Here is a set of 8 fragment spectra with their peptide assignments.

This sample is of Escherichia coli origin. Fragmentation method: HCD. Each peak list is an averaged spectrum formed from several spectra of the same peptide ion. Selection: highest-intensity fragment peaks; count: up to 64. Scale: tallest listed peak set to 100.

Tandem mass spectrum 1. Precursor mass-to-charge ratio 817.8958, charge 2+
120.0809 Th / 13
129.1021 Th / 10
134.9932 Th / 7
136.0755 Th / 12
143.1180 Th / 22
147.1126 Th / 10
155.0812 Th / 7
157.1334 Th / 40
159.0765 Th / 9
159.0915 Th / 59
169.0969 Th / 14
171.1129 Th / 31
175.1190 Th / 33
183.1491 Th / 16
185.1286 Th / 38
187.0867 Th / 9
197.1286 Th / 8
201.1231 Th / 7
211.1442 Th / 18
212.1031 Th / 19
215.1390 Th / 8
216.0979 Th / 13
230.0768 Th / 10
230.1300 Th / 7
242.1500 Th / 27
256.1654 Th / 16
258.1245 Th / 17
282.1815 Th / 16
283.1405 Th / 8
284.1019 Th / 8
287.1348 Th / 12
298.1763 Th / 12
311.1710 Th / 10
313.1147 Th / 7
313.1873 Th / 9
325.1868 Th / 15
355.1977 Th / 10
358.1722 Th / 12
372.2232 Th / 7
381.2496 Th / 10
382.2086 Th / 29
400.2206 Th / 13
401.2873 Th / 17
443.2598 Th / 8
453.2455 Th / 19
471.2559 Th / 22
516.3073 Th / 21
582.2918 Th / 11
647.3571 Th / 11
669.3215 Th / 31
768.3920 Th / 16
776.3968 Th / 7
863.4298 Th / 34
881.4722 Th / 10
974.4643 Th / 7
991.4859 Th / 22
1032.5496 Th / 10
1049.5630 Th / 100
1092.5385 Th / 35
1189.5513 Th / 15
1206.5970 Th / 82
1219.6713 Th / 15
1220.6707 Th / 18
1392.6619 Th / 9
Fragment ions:
y1 +R 175.1190
y3 +LL 401.2873
y5 +MD 647.3571
y6 +E 776.3968
y7 +S 863.4298
y8 +Q 991.4859
y9 +T 1092.5385
b2 +GI 171.1129
b3 +A 242.1500
y8-NH3 974.4643
y10-H2O 1189.5513
a2 143.1180
imm(W) 159.0915
Plausible peptides:
- GIAWN[Deamidated]TQSEMDLLR (confident)
Calculated monoisotopic mass: 1633.7770 Da
Species: Escherichia coli
Order not fixed by the main ion series: G1-I2, W4-N5, M10-D11

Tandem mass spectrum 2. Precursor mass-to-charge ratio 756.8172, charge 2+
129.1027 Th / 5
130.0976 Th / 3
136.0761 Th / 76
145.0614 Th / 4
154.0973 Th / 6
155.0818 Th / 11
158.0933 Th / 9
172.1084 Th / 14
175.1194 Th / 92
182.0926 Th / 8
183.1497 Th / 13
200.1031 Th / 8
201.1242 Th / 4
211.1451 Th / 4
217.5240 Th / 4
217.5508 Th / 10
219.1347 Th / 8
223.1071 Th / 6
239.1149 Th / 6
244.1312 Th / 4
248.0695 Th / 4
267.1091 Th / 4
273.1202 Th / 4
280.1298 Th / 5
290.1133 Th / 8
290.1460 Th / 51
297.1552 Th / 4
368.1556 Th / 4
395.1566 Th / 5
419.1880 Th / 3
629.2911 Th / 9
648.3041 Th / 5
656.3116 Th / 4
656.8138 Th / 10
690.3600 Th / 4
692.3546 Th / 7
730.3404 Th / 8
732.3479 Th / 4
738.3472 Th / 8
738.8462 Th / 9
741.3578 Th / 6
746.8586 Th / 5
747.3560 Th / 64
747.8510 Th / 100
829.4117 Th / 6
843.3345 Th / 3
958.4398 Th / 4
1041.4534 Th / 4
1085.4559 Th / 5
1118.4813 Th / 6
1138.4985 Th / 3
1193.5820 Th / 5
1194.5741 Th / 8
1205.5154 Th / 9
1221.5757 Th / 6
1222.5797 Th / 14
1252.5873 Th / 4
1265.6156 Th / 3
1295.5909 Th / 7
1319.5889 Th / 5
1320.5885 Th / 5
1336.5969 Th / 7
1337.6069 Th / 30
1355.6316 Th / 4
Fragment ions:
y2 +TV 219.1347
y6 629.2911
y7 +T 730.3404
y8 +V 829.4117
y10 +C[Carbamidomethyl]E 1118.4813
y11 +S 1205.5154
b2 +GS 145.0614
b4 +YS 395.1566
y2-H2O 201.1242
b3-H2O 290.1133
a3 280.1298
imm(Y) 136.0761
Plausible peptides:
- GSYSC[Carbamidomethyl]EVTHEGSTV (confident)
Calculated monoisotopic mass: 1511.6198 Da
Order not fixed by the main ion series: G1-S2, C5-E6, H9-S12, T13-V14

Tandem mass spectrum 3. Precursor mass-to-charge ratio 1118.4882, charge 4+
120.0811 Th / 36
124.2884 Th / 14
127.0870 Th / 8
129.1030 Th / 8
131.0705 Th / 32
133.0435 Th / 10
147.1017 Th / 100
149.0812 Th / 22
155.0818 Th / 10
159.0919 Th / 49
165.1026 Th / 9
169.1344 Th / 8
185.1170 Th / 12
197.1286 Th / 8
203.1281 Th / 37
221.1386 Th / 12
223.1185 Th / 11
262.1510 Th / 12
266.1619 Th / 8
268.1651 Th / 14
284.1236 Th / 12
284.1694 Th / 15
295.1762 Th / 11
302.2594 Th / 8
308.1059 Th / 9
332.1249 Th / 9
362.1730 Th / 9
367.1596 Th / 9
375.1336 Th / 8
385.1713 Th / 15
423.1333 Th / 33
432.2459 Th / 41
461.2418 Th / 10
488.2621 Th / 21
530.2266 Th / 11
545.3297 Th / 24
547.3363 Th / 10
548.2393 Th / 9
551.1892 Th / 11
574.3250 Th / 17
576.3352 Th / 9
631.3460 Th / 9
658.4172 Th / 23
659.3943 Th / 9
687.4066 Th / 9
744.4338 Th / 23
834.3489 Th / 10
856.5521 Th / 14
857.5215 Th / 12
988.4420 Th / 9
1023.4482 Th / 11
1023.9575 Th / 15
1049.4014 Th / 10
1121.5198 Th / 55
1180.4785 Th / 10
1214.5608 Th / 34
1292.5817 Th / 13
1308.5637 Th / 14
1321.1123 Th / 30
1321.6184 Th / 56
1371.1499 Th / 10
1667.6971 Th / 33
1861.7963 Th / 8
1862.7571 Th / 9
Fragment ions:
y2 +HK 284.1694
y4 +GF 488.2621
y14 1667.6971
y14++ 834.3489
y16 +GH 1861.7963
y18++ +AI 1023.4482
y20++ +PV 1121.5198
y21++ +W 1214.5608
y23++ +GV 1292.5817
y24++ +G 1321.1123
y35+++ 1308.5637
b2 +GP 155.0818
b3 +E 284.1236
b4 +T 385.1713
b5 +Y 548.2393
y1-H2O 129.1030
y2-H2O 266.1619
b4-H2O 367.1596
b5-H2O 530.2266
a2 127.0870
int PVA 268.1651
int C[Carbamidomethyl]DV 375.1336
int FC[Carbamidomethyl]D 423.1333
int QFC[Carbamidomethyl]D 551.1892
imm(F) 120.0811
imm(C(cam)) 133.0435
imm(W) 159.0919
y18++ isotope 1023.9575
y24++ isotope 1321.6184
Plausible peptides:
- GPETYGN[Deamidated]C[Carbamidomethyl]STLQFC[Carbamidomethyl]DVGGVWPVAIGHPC[Carbamidomethyl]YGC[Carbamidomethyl]NEEGIGFHK (fairly confident)
Calculated monoisotopic mass: 4469.9238 Da
Species: Escherichia coli
Order not fixed by the main ion series: G1-P2, G6-V16, G18-V19, P21-V22, A23-I24, G25-H26, P27-I36, G37-F38, H39-K40

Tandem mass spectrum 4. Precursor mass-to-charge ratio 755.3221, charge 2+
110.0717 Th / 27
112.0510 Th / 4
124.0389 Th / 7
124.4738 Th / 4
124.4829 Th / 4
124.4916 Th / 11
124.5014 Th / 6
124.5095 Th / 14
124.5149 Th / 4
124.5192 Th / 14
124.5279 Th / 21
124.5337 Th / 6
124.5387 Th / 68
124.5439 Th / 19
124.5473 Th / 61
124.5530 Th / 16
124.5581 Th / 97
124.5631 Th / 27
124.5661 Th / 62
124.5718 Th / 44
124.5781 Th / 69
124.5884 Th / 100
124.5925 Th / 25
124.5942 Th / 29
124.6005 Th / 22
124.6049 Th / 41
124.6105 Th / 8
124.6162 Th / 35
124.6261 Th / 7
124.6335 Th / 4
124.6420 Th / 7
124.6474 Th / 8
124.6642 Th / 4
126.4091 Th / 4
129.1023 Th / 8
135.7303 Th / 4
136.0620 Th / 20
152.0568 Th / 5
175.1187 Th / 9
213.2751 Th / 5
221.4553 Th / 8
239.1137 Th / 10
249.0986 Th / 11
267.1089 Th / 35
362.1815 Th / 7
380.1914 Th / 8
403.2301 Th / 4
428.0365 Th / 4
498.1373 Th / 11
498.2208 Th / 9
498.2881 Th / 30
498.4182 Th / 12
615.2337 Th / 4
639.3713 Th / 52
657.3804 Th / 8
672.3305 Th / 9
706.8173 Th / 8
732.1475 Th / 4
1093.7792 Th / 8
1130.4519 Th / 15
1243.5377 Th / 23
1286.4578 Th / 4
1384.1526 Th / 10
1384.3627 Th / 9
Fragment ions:
y1 +R 175.1187
y3 +EV 403.2301
y6 +PGD 672.3305
y10 1130.4519
y11 +I 1243.5377
b2 +HE 267.1089
b3 +I 380.1914
b2-H2O 249.0986
b3-H2O 362.1815
a2 239.1137
imm(H) 110.0717
Plausible peptides:
- HEIGSAY[Phospho]PGDEVR (fairly confident)
Calculated monoisotopic mass: 1508.6297 Da
Species: Escherichia coli
Order not fixed by the main ion series: H1-E2, G4-Y7, P8-D10, E11-V12

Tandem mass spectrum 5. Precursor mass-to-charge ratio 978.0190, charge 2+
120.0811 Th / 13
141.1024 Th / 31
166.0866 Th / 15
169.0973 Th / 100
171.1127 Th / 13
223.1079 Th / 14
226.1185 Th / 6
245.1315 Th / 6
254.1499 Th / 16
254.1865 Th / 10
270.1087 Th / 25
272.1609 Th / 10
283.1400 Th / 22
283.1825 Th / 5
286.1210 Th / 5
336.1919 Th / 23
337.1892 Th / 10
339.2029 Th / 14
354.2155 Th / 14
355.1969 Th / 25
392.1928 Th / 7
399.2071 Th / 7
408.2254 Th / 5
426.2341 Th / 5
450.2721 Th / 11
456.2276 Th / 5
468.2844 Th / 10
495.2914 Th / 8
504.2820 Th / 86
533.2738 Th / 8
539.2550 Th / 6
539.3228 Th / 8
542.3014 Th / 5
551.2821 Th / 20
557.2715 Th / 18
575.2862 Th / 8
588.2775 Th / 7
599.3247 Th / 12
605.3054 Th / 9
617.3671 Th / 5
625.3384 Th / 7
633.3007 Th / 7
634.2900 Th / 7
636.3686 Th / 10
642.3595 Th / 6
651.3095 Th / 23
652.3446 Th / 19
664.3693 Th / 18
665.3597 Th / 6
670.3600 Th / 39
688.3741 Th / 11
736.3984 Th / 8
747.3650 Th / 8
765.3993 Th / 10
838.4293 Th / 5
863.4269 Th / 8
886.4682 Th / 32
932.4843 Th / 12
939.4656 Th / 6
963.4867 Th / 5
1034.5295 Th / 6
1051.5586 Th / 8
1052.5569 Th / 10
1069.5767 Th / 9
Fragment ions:
y1 +F 166.0866
y2 +G 223.1079
y3 +I 336.1919
y5 +PA 504.2820
y6 +I 617.3671
y9 +PGD 886.4682
b3 +GTL 272.1609
b6 +MAT 575.2862
b7 +L 688.3741
b11 1069.5767
b3-H2O 254.1499
b5-H2O 456.2276
b6-H2O 557.2715
b7-H2O 670.3600
b11-H2O 1051.5586
int PGD 270.1087
int PAN 283.1400
int PAIG 339.2029
int PGDIPA 551.2821
imm(F) 120.0811
y3 isotope 337.1892
b11-H2O isotope 1052.5569
Plausible peptides:
- GTLMATLPANVPGDIPAIGF (fairly confident)
Calculated monoisotopic mass: 1954.0234 Da
Species: Escherichia coli
Order not fixed by the main ion series: G1-L3, M4-T6, P8-V11, P12-D14, P16-A17

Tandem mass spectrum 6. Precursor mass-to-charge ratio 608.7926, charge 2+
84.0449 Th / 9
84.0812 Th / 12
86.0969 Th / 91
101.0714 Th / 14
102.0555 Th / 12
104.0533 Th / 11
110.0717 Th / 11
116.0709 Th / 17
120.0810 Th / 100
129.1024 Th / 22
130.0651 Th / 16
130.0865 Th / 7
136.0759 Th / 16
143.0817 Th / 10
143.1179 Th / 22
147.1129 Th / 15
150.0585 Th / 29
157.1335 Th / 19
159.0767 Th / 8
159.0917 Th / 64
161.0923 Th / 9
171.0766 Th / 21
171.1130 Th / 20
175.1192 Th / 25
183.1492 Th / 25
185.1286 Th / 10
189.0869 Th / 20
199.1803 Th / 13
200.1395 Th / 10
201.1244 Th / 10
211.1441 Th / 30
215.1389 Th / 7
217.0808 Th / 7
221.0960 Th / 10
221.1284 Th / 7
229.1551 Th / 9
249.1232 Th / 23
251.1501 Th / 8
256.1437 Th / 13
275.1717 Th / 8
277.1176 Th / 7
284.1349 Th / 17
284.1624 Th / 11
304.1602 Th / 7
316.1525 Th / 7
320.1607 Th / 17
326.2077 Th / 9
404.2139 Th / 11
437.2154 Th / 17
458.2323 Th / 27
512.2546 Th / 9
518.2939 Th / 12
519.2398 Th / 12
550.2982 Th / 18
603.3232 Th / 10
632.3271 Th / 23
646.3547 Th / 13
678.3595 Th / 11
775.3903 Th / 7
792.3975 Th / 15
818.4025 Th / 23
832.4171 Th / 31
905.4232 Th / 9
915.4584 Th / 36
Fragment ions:
y1 +M 150.0585
y2 +A 221.0960
b2 +HL 251.1501
b4 +DA 437.2154
b5 +I 550.2982
b6 +Q 678.3595
b7 +N 792.3975
imm(Q-NH3) 84.0449
imm(L/I) 86.0969
imm(Q) 101.0714
imm(M) 104.0533
imm(H) 110.0717
imm(F) 120.0810
Plausible peptides:
- HLDAIQNFGAM (confident)
Calculated monoisotopic mass: 1215.5706 Da
Species: Escherichia coli
Order not fixed by the main ion series: H1-L2, D3-A4, F8-G9

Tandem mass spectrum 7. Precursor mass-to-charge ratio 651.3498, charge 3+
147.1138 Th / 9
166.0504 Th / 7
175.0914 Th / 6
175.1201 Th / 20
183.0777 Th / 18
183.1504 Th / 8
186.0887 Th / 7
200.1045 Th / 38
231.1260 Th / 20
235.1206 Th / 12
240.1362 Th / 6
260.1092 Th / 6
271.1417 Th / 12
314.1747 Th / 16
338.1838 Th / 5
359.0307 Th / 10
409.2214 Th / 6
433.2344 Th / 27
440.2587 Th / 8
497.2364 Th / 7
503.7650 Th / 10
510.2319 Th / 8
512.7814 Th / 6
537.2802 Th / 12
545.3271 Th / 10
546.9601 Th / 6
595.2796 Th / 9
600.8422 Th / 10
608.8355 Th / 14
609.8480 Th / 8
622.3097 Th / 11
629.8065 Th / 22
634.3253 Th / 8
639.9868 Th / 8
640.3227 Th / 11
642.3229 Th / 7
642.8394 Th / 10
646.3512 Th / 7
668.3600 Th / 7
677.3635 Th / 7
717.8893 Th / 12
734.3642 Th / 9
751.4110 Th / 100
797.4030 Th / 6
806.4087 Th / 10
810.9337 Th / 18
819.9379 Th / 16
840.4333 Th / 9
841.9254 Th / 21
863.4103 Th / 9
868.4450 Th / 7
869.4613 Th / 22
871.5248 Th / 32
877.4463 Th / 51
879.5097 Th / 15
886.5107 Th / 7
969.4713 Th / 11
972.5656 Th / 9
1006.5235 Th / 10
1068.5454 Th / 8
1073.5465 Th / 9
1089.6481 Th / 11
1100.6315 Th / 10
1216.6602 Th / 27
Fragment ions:
y1 +R 175.1201
y3 +SF 409.2214
y4 +Q 537.2802
y6 +TL 751.4110
y7 +K 879.5097
y7++ 440.2587
y9 +PL 1089.6481
y9++ 545.3271
y10++ +E 609.8480
y14++ 819.9379
y14+++ 546.9601
b2 +GQ 186.0887
b7 734.3642
b8 +E 863.4103
b10 +PL 1073.5465
y10-H2O++ 600.8422
y14-H2O++ 810.9337
b4-H2O 433.2344
b12-H2O++ 642.8394
Plausible peptides:
- GQKHPADEPLKTLQSFR (confident)
Calculated monoisotopic mass: 1951.0276 Da
Order not fixed by the main ion series: G1-Q2, H4-D7, P9-L10, T12-L13, S15-F16

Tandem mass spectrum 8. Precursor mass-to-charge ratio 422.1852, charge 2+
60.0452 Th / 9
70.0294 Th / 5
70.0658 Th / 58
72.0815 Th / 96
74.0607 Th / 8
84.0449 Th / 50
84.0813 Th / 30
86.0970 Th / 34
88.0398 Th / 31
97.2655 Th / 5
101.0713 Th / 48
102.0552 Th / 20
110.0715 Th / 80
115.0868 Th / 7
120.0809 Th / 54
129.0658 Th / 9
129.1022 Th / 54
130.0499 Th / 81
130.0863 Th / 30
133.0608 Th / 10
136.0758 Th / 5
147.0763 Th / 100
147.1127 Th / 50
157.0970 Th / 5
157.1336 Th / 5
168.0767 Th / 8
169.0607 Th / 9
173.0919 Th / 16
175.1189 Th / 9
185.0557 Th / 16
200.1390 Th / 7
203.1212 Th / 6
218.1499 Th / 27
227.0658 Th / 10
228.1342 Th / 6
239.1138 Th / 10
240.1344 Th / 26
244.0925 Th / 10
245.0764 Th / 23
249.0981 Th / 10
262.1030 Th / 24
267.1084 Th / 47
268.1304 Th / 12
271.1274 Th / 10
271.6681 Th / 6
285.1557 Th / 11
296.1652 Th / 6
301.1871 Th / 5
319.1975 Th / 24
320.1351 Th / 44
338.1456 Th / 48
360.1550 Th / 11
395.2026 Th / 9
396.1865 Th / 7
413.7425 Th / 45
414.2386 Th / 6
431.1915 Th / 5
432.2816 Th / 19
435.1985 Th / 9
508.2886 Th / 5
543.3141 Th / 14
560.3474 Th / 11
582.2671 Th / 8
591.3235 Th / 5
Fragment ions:
y1 +Q 147.0763
y2 +D 262.1030
b2 +HE 267.1084
b3 +A 338.1456
b4 +P 435.1985
b5 +F 582.2671
y1-H2O 129.0658
y1-NH3 130.0499
y2-H2O 244.0925
y2-NH3 245.0764
b2-H2O 249.0981
b3-H2O 320.1351
a2 239.1138
int PFD 360.1550
int APFD 431.1915
imm(P) 70.0658
imm(E-H2O) 84.0449
imm(D) 88.0398
imm(Q) 101.0713
imm(E) 102.0552
imm(H) 110.0715
imm(F) 120.0809
Plausible peptides:
- HEAPFDQ (confident)
Calculated monoisotopic mass: 842.3559 Da
Species: Escherichia coli
Order not fixed by the main ion series: H1-E2